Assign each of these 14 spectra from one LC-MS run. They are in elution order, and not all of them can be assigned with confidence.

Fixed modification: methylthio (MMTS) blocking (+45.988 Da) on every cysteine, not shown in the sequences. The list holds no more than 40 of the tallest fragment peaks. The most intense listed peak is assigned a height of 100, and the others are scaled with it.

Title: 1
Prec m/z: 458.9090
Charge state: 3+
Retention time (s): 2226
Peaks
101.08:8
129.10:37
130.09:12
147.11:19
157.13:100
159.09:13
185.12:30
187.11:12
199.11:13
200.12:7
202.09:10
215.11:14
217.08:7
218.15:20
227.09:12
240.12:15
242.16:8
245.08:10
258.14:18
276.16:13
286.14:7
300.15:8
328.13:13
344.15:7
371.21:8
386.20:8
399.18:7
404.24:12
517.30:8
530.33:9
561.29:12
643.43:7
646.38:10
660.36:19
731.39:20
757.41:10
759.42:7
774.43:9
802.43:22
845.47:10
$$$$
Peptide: AIEDTAQELKEK
Posterior probability: 90%
Modifications: none
Backbone bonds with an ion: 5 of 11
Annotation:
147.11,y1+
276.16,y2+
646.38,y5+
774.43,y6+
845.47,y7+
129.10,y1-H2O+
130.09,y1-NH3+
757.41,y6-NH3+
157.13,a2+

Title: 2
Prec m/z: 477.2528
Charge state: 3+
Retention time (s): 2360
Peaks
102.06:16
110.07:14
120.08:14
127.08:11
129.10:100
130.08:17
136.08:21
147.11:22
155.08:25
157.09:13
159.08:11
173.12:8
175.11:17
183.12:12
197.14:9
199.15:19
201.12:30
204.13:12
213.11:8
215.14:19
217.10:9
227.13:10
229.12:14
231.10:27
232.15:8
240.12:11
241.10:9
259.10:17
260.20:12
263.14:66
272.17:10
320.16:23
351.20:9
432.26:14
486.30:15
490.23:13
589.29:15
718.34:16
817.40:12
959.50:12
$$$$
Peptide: VEEISEEKPELK
Posterior probability: 90%
Modifications: none
Backbone bonds with an ion: 5 of 11
Annotation:
147.11,y1+
260.20,y2+
486.30,y4+
959.50,y8+
229.12,b2+
129.10,y1-H2O+
201.12,a2+

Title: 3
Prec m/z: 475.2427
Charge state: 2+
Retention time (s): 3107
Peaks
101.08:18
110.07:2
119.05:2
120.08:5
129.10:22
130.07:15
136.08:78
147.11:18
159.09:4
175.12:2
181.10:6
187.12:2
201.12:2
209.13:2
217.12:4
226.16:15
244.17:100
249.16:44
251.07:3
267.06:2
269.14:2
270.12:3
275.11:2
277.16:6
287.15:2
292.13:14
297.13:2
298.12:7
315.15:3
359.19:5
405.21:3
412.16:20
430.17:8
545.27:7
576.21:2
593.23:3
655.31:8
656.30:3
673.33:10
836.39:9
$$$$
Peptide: LYQWDPK
Posterior probability: 99%
Modifications: none
Backbone bonds with an ion: 6 of 6
Annotation:
147.11,y1+
244.17,y2+
359.19,y3+
545.27,y4+
673.33,y5+
836.39,y6+
277.16,b2+
405.21,b3+
129.10,y1-H2O+
226.16,y2-H2O+
655.31,y5-H2O+
656.30,y5-NH3+
287.15,internal-QW-CO
292.13,internal-YQ
315.15,internal-QW
430.17,internal-QWD
593.23,internal-YQWD
136.08,Y immonium
159.09,W immonium

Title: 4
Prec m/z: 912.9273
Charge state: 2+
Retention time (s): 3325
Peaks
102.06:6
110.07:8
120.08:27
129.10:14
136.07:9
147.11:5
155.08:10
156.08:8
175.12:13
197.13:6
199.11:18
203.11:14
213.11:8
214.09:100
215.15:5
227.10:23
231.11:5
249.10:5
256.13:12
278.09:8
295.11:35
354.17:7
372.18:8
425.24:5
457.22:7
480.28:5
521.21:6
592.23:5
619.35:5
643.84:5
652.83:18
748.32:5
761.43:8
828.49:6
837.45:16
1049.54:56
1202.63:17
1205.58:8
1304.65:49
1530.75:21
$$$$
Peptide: FM[+15.9949]PEPGTPDYEELKR
Posterior probability: 90%
Modifications: oxidation on M2
Backbone bonds with an ion: 4 of 14
Annotation:
175.12,y1+
837.45,y6+
1304.65,y11+
652.83,y11++
1530.75,y13+
295.11,b2+
521.21,b4+
155.08,internal-PG
199.11,internal-TP
227.10,internal-PE
256.13,internal-PGT
372.18,internal-EEL
102.06,E immonium
120.08,F immonium

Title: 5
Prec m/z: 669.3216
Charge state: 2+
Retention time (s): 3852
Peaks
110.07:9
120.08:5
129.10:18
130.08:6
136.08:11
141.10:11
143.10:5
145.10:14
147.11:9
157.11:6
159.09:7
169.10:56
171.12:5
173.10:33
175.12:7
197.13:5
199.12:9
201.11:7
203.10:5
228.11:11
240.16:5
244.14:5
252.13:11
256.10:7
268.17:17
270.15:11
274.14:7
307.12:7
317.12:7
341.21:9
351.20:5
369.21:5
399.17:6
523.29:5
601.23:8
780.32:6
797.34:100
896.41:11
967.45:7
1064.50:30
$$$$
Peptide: TATPAVPVGGCYR
Posterior probability: 99%
Modifications: only the fixed ones
Backbone bonds with an ion: 6 of 12
Annotation:
175.12,y1+
601.23,y5+
797.34,y7+
399.17,y7++
896.41,y8+
967.45,y9+
1064.50,y10+
274.14,b3+
157.11,y1-H2O+
780.32,y7-NH3+
523.29,b6-H2O+
145.10,a2+
197.13,internal-VP
252.13,internal-ATP-H2O
268.17,internal-PAV
270.15,internal-ATP
136.08,Y immonium

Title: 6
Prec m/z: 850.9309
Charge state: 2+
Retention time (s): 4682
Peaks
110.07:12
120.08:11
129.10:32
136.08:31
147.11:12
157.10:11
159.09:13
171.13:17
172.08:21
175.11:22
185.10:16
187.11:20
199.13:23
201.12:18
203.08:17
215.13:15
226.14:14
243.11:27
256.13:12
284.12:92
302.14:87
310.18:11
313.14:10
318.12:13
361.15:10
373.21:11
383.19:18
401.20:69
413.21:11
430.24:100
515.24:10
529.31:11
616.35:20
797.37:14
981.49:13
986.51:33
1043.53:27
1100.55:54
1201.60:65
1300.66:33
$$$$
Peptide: DSVVVTGGPSWSVPTGR
Posterior probability: 99%
Modifications: none
Backbone bonds with an ion: 9 of 16
Annotation:
430.24,y4+
529.31,y5+
616.35,y6+
986.51,y9+
1043.53,y10+
1100.55,y11+
1201.60,y12+
1300.66,y13+
302.14,b3+
401.20,b4+
413.21,y4-NH3+
284.12,b3-H2O+
383.19,b4-H2O+
373.21,a4+
256.13,internal-PTG
361.15,internal-SWS
159.09,W immonium

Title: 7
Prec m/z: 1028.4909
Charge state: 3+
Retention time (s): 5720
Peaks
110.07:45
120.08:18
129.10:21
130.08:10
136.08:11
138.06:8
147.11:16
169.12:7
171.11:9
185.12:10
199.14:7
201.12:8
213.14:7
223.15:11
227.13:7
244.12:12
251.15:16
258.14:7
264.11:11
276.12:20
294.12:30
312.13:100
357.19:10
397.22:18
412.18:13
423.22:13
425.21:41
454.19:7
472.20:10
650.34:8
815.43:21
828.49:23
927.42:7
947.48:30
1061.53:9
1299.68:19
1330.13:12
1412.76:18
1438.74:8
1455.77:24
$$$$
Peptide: SSHLPLTEYDHALDNESLNPGEQIFEK
Posterior probability: 60%
Annotation:
147.11,y1+
423.22,y3+
947.48,y8+
1061.53,y9+
1330.13,y23++
312.13,b3+
425.21,b4+
397.22,a4+
412.18,internal-PGEQ
472.20,internal-LDNE
110.07,H immonium
120.08,F immonium
136.08,Y immonium

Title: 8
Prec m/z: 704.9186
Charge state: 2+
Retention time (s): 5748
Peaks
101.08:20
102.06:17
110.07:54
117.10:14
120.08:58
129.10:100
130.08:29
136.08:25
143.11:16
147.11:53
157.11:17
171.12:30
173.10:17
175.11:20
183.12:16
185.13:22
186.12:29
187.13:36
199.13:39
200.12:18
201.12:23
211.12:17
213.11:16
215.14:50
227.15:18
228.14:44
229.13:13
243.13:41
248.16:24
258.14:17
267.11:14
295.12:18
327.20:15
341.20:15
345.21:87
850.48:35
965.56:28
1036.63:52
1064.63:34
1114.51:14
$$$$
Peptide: LRWPELIGVPTK
Posterior probability: 90%
Modifications: none
Backbone bonds with an ion: 4 of 11
Annotation:
147.11,y1+
248.16,y2+
345.21,y3+
965.56,b8+
1064.63,b9+
129.10,y1-H2O+
327.20,y3-H2O+
1036.63,a9+
102.06,E immonium

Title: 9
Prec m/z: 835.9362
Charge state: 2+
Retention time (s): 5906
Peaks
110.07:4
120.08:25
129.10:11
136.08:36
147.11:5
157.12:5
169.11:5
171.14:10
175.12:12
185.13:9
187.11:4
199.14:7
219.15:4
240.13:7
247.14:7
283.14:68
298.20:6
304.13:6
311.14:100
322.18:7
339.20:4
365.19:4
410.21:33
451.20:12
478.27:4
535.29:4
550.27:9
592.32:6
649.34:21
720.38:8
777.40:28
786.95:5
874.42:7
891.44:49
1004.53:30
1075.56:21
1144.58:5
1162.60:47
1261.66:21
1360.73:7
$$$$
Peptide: YFVVSAINGAGGGGVFR
Posterior probability: 99%
Modifications: none
Backbone bonds with an ion: 11 of 16
Protein's organism: Solanum tuberosum
Annotation:
175.12,y1+
592.32,y6+
649.34,y7+
720.38,y8+
777.40,y9+
891.44,y10+
1004.53,y11+
1075.56,y12+
1162.60,y13+
1261.66,y14+
1360.73,y15+
311.14,b2+
410.21,b3+
874.42,y10-NH3+
1144.58,y13-H2O+
283.14,a2+
187.11,internal-VS
219.15,internal-FV-CO
247.14,internal-FV
120.08,F immonium
136.08,Y immonium

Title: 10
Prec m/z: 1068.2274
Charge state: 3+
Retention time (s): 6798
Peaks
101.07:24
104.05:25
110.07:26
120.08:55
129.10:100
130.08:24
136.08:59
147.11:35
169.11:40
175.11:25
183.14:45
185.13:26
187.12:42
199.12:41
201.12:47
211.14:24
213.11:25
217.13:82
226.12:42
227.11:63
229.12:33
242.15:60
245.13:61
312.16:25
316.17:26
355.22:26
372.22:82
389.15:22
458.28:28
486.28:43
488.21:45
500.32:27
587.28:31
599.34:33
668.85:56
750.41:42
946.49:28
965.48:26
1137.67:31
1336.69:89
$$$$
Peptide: MLAGLLKPDVVEGSDIDIPEFNVSYKPQK
Posterior probability: 90%
Modifications: none
Backbone bonds with an ion: 8 of 28
Annotation:
372.22,y3+
500.32,y4+
750.41,y6+
1336.69,y11+
668.85,y11++
245.13,b2+
316.17,b3+
486.28,b5+
1137.67,b11+
129.10,y1-H2O+
242.15,y4-NH3++
946.49,y8-NH3+
217.13,a2+
458.28,a5+
226.12,internal-PQ
227.11,internal-PE
229.12,internal-VE
488.21,internal-PEFN
587.28,internal-PEFNV
104.05,M immonium
120.08,F immonium
136.08,Y immonium

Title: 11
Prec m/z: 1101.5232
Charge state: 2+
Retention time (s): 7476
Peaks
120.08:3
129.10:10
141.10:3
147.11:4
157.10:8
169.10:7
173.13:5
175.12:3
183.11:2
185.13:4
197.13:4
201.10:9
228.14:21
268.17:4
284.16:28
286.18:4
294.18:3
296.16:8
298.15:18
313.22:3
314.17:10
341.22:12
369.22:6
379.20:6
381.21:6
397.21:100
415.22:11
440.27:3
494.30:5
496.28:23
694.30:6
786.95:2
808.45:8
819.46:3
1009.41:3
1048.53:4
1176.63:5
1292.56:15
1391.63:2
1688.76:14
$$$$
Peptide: [+42.0106]-ASLTVPAEVPSVAEDCEQLR
Posterior probability: 90%
Modifications: acetylation on the N-terminus
Backbone bonds with an ion: 8 of 19
Annotation:
175.12,y1+
694.30,y5+
1009.41,y8+
1292.56,y11+
1391.63,y12+
1688.76,y15+
314.17,b3+
415.22,b4+
296.16,b3-H2O+
397.21,b4-H2O+
496.28,b5-H2O+
286.18,a3+
197.13,internal-VP
268.17,internal-VPA
284.16,internal-VPS

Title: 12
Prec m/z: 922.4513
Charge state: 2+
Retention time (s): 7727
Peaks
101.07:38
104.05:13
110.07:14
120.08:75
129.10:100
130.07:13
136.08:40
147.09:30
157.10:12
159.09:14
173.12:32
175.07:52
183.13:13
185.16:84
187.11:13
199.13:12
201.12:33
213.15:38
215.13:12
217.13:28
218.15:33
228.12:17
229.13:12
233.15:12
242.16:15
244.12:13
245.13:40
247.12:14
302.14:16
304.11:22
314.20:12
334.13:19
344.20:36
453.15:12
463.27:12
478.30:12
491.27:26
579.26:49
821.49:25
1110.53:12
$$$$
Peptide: TSGFEIVGFEVVPCSVK
Posterior probability: 60%
Annotation:
579.26,y5+
1110.53,y10+
129.10,y1-H2O+
120.08,F immonium

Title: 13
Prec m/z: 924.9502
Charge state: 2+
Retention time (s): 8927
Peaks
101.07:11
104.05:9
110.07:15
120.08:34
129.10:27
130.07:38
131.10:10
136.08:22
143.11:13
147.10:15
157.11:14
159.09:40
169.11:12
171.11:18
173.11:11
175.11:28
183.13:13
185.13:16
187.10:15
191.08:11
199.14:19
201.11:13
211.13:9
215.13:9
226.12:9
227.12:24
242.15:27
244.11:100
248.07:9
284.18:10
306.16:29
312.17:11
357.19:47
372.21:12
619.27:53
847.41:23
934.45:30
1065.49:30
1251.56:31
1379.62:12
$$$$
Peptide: WGILQWMSPLWEM[+15.9949]R
Posterior probability: 45%
Other contenders: WGILQWMSPIWEM[+15.9949]R, probability 45%; WGILQWMSPLW[+15.9949]EMR, probability 5%
Annotation under the best match:
847.41,y6+
934.45,y7+
1065.49,y8+
1251.56,y9+
1379.62,y10+
244.11,b2+
357.19,b3+
157.11,y1-H2O+
619.27,y4-H2O+
171.11,internal-GI
242.15,internal-LQ
104.05,M immonium
159.09,W immonium

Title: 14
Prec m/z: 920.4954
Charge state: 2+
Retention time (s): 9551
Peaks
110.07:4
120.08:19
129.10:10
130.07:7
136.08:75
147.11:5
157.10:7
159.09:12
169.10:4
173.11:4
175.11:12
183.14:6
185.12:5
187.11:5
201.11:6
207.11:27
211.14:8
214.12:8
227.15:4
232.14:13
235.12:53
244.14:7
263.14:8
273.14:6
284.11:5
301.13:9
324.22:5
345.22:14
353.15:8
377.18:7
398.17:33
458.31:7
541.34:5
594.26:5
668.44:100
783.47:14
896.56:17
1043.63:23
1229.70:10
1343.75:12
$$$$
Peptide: SFYVNWFLDPIILGR
Posterior probability: 99%
Modifications: none
Backbone bonds with an ion: 10 of 14
Annotation:
232.14,y2+
345.22,y3+
458.31,y4+
668.44,y6+
783.47,y7+
896.56,y8+
1043.63,y9+
1229.70,y10+
1343.75,y11+
398.17,b3+
594.26,b5-NH3+
207.11,a2+
214.12,internal-VN
263.14,internal-YV
273.14,internal-NW-CO
301.13,internal-NW
377.18,internal-YVN
120.08,F immonium
136.08,Y immonium
159.09,W immonium

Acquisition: Organism: Solanum tuberosum. Recorded for this sample: material: tuber tissue. The protein sample was treated with trypsin for digestion. Instrument | Q Exactive.